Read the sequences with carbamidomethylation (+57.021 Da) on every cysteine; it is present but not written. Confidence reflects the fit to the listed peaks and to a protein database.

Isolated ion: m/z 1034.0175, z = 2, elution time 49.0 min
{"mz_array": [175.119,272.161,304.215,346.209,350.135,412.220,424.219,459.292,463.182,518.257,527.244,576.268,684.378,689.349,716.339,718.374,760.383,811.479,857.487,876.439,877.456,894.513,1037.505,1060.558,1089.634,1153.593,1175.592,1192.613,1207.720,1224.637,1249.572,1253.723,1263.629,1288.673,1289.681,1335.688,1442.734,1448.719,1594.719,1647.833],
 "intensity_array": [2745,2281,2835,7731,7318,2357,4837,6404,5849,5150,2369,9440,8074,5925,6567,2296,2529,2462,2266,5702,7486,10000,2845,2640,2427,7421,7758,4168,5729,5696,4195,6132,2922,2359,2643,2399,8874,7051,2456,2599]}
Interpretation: ASAFELGQADTVTLDNSSLK (0.60); alternatively anything else (0.40)
What each peak is: y14-NH3²⁺ 716.34 | y8 877.46 | y10-NH3 1060.56 | y11-NH3 1175.59 | y11 1192.61 | y12 1263.63 | y14 1448.72

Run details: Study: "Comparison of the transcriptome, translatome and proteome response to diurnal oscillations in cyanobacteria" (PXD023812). Taxonomy: Synechocystis sp. PCC 6803 substr. GT-I. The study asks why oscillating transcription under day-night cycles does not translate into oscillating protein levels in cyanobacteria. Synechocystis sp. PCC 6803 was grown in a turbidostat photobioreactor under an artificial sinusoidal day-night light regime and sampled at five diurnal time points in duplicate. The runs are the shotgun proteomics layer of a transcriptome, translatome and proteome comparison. Conditions of this sample: strain: PCC 6803 substrain GT-I; material: cells; medium: BG-11; setting: turbidostat photobioreactor, artificial day-night light regime, 7% CO2. Digest: trypsin. The fragmentation method was HCD, and the measurements were made on Q Exactive HF.